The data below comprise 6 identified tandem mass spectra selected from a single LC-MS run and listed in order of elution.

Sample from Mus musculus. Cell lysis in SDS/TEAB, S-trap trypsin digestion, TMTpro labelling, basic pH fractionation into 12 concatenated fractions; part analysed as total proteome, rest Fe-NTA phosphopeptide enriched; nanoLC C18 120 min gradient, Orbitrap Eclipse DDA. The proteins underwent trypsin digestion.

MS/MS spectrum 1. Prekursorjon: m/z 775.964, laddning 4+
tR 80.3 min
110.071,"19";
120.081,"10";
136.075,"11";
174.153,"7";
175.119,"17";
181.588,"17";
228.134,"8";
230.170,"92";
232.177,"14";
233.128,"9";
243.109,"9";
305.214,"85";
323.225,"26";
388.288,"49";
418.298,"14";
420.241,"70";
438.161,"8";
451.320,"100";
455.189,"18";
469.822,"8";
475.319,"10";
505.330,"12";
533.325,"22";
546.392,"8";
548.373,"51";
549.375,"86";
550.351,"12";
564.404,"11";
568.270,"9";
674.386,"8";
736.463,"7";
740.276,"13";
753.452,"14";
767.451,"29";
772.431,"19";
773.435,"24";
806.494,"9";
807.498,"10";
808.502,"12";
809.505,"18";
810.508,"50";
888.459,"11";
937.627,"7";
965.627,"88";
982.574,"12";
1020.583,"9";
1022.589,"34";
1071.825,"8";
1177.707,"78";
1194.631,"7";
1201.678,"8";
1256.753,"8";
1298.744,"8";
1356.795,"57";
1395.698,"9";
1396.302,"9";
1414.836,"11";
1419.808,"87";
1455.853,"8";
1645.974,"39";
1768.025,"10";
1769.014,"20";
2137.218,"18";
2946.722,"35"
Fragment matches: 451.320 [y1], 1356.795 [y6], 1455.853 [y7], 420.241 [b1], 533.325 [b2], 965.627 [b3], 1177.707 [b5], 1419.808 [b8], 1645.974 [b10], 505.330 [a2], 937.627 [a3], 243.109 [int GAN], 455.189 [int PN[Deamidated]GAN], 568.270 [int PN[Deamidated]GANI], 305.214 [whole tag]
Putative peptide: [TMTpro]-DLK[TMTpro]PN[Deamidated]GANILVTEENK[TMTpro]K[TMTpro] - highly likely, 90%
Formula: C113[13C]28H238N26[15N]8O41 | Protein: E3 ubiquitin-protein ligase HUWE1 (Huwe1, Q7TMY8) | Position in protein: 4191-4207

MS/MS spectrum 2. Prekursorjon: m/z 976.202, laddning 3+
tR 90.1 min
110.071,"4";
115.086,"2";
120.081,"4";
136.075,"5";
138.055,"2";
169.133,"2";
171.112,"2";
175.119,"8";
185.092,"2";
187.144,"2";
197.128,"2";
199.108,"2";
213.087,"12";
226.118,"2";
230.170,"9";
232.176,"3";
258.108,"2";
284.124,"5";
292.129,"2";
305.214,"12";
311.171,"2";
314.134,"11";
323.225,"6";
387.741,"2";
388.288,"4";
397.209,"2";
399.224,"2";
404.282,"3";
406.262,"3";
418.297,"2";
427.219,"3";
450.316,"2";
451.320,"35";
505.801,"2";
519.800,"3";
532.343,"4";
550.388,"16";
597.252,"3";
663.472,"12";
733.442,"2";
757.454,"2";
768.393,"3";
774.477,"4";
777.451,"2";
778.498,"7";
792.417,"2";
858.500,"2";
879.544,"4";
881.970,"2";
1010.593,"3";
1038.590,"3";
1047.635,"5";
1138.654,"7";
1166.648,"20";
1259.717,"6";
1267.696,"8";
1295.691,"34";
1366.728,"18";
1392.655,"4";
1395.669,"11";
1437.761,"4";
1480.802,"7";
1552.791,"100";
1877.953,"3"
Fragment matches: 451.320 [y1], 550.388 [y2], 663.472 [y3], 778.498 [y4], 879.544 [y5], 1047.635 [y7], 1259.717 [y9], 323.225 [b3 2+], 774.477 [b4], 387.741 [b4 2+], 1038.590 [b6], 519.800 [b6 2+], 1166.648 [b7], 1295.691 [b8], 1366.728 [b9], 1437.761 [b10], 1552.791 [b11], 881.970 [b13 2+], 1877.953 [b14], 757.454 [b4-NH3], 858.500 [b5-NH3], 768.393 [b11-NH3 2+], 1010.593 [a6], 1138.654 [a7], 1267.696 [a8], 171.112 [int PT-CO], 185.092 [int PD-CO], 199.108 [int PT], 213.087 [int PD], 258.108 [int QE], 284.124 [int PDA], 292.129 [int YQ], 314.134 [int PTD], 397.209 [int ADLP], 427.219 [int PTDL], 597.252 [int PDAPTD], 136.075 [imm. Y], 305.214 [whole tag]
Putative peptide: [TMTpro]-RAIETYQEAADLPDAPTDLVK[TMTpro] at M+2 - almost certain, 99%
Formula: C117[13C]14H212N28[15N]4O42 | Protein: Aspartyl/asparaginyl beta-hydroxylase (Asph, Q8BSY0) | Position in protein: 383-403

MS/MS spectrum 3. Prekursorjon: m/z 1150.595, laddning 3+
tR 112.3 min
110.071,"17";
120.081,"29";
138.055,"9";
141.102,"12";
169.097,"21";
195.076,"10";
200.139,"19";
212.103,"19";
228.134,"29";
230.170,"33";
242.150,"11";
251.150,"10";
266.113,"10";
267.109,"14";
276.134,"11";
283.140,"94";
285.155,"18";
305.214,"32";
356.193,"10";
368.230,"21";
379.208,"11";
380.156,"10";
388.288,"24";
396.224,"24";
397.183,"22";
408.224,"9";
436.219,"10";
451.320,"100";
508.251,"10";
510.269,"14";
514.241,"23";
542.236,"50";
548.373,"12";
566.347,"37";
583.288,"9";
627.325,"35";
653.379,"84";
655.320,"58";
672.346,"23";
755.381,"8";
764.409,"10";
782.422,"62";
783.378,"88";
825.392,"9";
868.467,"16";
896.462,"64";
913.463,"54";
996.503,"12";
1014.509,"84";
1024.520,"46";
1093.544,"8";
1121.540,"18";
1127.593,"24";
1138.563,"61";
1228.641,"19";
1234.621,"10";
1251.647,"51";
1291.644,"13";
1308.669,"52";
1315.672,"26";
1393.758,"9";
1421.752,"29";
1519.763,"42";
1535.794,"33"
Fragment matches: 451.320 [y1], 566.347 [y2], 653.379 [y3], 782.422 [y4], 913.463 [y5], 1014.509 [y6], 1127.593 [y7], 1228.641 [y8], 1315.672 [y9], 1519.763 [y11], 276.134 [b2], 542.236 [b4], 655.320 [b5], 783.378 [b6], 896.462 [b7], 1024.520 [b8], 1138.563 [b9], 1251.647 [b10], 1308.669 [b11], 1421.752 [b12], 1535.794 [b13], 764.409 [y4-H2O], 996.503 [y6-H2O], 1121.540 [b9-NH3], 1234.621 [b10-NH3], 1291.644 [b11-NH3], 514.241 [a4], 627.325 [a5], 755.381 [a6], 868.467 [a7], 1393.758 [a12], 141.102 [int PA-CO], 169.097 [int PA], 200.139 [int NL-CO], 212.103 [int NP], 228.134 [int NL], 242.150 [int LQ], 251.150 [int HL], 267.109 [int EH], 283.140 [int NPA], 285.155 [int NLG], 356.193 [int LQN], 379.208 [int HLQ], 396.224 [int INPA], 397.183 [int NPAN], 508.251 [int QEHL], 110.071 [imm. H], 120.081 [imm. F], 305.214 [whole tag]
Putative peptide: FQEHLQLQNLGINPANIGFSTLTMESDK[TMTpro] - almost certain, 99%
Formula: C146[13C]7H242N38[15N]2O48S

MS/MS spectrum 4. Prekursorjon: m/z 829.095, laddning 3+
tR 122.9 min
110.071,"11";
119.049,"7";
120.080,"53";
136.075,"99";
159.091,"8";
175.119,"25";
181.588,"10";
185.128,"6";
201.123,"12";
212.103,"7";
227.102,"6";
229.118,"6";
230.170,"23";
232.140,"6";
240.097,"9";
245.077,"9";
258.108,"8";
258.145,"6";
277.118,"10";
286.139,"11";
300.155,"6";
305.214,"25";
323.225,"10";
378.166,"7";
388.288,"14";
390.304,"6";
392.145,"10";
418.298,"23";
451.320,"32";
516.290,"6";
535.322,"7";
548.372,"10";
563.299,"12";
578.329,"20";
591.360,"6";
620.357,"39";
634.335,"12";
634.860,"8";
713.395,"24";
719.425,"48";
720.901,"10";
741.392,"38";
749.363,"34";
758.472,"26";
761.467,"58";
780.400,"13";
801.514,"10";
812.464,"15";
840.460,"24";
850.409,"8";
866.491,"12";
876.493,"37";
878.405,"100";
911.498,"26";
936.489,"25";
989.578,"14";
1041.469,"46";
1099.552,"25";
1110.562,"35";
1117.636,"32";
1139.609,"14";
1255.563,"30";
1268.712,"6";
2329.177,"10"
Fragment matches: 175.119 [y1], 232.140 [y2], 591.360 [y5], 761.467 [y7], 876.493 [y8], 989.578 [y9], 1117.636 [y11], 563.299 [b2], 634.335 [b3], 749.363 [b4], 878.405 [b5], 1041.469 [b6], 1255.563 [b8], 850.409 [a5], 185.128 [int AL], 201.123 [int DI-CO], 229.118 [int DI], 245.077 [int DE], 286.139 [int DIG], 300.155 [int ALN[Deamidated]], 378.166 [int YVD], 120.080 [imm. F], 136.075 [imm. Y], 305.214 [whole tag]
Putative peptide: [TMTpro]-EEADEYVDIGALN[Deamidated]GIFVLGR - almost certain, 99%
Formula: C105[13C]7H174N24[15N]2O37 | Protein: ATP-citrate synthase (Acly, Q91V92) | Position in protein: 1036-1055

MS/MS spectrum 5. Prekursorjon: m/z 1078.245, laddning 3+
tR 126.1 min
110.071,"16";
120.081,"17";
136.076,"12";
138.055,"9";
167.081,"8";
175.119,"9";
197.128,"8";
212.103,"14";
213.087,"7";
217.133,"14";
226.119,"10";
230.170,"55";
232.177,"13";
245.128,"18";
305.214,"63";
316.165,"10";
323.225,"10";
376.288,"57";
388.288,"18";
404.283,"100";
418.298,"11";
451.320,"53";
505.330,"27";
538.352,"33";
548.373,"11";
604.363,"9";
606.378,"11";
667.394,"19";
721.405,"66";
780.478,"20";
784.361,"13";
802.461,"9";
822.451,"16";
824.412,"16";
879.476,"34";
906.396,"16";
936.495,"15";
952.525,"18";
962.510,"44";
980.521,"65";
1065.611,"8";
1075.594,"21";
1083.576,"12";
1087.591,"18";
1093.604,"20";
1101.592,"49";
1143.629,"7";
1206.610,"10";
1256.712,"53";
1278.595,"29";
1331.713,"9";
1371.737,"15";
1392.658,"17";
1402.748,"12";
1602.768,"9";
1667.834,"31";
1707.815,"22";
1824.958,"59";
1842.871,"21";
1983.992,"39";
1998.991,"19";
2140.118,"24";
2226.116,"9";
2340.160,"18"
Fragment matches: 451.320 [y1], 538.352 [y2], 667.394 [y3], 780.478 [y4], 1371.737 [y9], 1824.958 [y13], 2140.118 [y16], 404.283 [b1], 505.330 [b2], 606.378 [b3], 721.405 [b4], 822.451 [b5], 879.476 [b6], 980.521 [b7], 1093.604 [b8], 1998.991 [b16], 2226.116 [b18], 2340.160 [b19], 962.510 [b7-H2O], 1075.594 [b8-H2O], 376.288 [a1], 952.525 [a7], 1065.611 [a8], 212.103 [int PN], 217.133 [int PF-CO], 245.128 [int PF], 316.165 [int PFA], 120.081 [imm. F], 305.214 [whole tag]
Putative peptide: [TMTpro]-VTTDTGTIPFAPNLEDINNILESK[TMTpro] and a sodium ion in place of a proton (+21.982 Da), position not fixed by the fragments - highly likely, 90%
Protein: Cordon-bleu protein-like 1 (Cobll1, Q3UMF0) | Position in protein: 911-934

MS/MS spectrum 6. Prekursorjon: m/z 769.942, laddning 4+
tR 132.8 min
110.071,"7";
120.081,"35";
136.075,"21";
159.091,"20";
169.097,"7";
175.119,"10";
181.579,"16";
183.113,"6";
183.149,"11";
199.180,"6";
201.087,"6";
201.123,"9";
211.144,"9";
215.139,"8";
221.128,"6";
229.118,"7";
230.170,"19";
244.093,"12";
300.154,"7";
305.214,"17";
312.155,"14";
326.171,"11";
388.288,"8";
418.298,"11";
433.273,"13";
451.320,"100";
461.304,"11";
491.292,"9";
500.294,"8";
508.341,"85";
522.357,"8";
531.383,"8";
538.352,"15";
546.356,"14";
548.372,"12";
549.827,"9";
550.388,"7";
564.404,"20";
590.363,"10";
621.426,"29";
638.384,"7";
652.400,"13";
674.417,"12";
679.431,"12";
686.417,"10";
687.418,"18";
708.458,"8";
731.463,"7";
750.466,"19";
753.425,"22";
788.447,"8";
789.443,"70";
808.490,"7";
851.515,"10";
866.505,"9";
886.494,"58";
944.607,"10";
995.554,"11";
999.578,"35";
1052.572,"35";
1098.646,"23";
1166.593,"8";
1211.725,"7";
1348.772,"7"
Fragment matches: 451.320 [y1], 508.341 [y2], 621.426 [y3], 750.466 [y4], 851.515 [y5], 1348.772 [y9], 433.273 [b1], 546.356 [b2], 674.417 [b3], 789.443 [b4], 886.494 [b5], 999.578 [b6], 1098.646 [b7], 1211.725 [b8], 183.149 [int PL-CO], 211.144 [int PL], 215.139 [int LT], 244.093 [int QD], 300.154 [int ELG], 326.171 [int DPL], 159.091 [imm. W], 305.214 [whole tag]
Putative peptide: [TMTpro]-QLQDPLVIMTGNIPTWLTELGK[TMTpro] at M+1 - almost certain, 99%
Formula: C128[13C]14H233N29[15N]4O39S | Protein: E3 ubiquitin-protein ligase TRIP12 (Trip12, G5E870) | Position in protein: 1548-1569